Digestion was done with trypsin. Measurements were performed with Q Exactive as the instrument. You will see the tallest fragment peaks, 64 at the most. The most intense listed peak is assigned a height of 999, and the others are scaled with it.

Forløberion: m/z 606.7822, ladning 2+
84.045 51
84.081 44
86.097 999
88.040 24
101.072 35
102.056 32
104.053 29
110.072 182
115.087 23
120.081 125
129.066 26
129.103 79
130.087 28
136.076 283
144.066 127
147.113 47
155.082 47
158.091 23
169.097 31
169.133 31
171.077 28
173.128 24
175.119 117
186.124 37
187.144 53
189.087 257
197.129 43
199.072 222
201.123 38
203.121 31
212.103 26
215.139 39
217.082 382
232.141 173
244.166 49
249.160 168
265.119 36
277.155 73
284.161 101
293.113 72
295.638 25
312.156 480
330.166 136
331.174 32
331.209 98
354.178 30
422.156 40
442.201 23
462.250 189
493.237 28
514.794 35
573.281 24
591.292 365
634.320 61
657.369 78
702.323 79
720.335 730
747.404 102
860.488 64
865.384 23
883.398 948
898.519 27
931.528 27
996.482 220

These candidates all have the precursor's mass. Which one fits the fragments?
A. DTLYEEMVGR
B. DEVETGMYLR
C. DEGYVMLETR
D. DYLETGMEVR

Candidate A. b and y ions matched to peaks: 11 for A, 1 for B, 1 for C and 2 for D.

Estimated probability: 99%
Peak identities:
mz,ion
86.097,Imm-L/I
883.398,y7+
720.335,y6+
312.156,b3-H2O+
217.082,b2+
591.292,y5+
136.076,Imm-Y
189.087,a2+
199.072,b2-H2O+
996.482,y8+
462.250,y4+
232.141,y2+
249.160,int LY-CO
330.166,b3+
175.119,y1+
331.209,y3+
702.323,y6-H2O+
277.155,int LY
293.113,int YE
187.144,int TL-CO
84.045,Imm-E-H2O
197.129,int TL-H2O
422.156,int YEE
215.139,int TL
265.119,int YE-CO
102.056,Imm-E
331.174,b3+ M+1
104.053,Imm-M
573.281,y5-H2O+
88.040,a1+
865.384,y7-H2O+
442.201,y7++
158.091,y1-NH3+
Likely also present: AGGPALLFENPK (2+, m/z 607.33): b2+ 129.066, y1+ 147.113, y2+ 244.166, b5+ 354.178, y5+ 634.320, y6+ 747.404, y7+ 860.488, y8+ 931.528